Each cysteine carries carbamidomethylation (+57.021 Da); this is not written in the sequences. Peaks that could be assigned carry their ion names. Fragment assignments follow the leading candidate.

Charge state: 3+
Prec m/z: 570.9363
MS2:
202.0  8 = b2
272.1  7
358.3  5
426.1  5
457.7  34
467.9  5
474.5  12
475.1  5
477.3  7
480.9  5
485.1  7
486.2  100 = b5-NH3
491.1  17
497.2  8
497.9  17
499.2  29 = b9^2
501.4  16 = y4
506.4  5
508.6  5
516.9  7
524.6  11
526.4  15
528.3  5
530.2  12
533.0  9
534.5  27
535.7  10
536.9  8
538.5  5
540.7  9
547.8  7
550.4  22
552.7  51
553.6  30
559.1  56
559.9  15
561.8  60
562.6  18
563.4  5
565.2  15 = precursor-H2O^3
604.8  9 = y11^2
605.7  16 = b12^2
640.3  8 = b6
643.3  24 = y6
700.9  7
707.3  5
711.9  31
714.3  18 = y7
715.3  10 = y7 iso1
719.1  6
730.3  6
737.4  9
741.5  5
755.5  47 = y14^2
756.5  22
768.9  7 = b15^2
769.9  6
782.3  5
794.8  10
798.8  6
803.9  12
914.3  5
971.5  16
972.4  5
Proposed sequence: NSSTLHYGHAAAPNDR
Estimated confidence: 99%
Mass error: +0.0 ppm
Intensity explained: 31%
Cleavages seen: 7 of 15
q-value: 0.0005
Species: Ceratopteris richardii

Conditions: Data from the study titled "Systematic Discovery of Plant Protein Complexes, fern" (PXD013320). Derived from Ceratopteris richardii. Recorded for this sample: run type: fraction series; material: frond extract; extract: native extract, size exclusion chromatography. The digesting enzyme was trypsin. The mass spectrometer used for acquisition was Orbitrap Fusion. Low-resolution MS/MS; allow 0.5 m/z on fragment masses.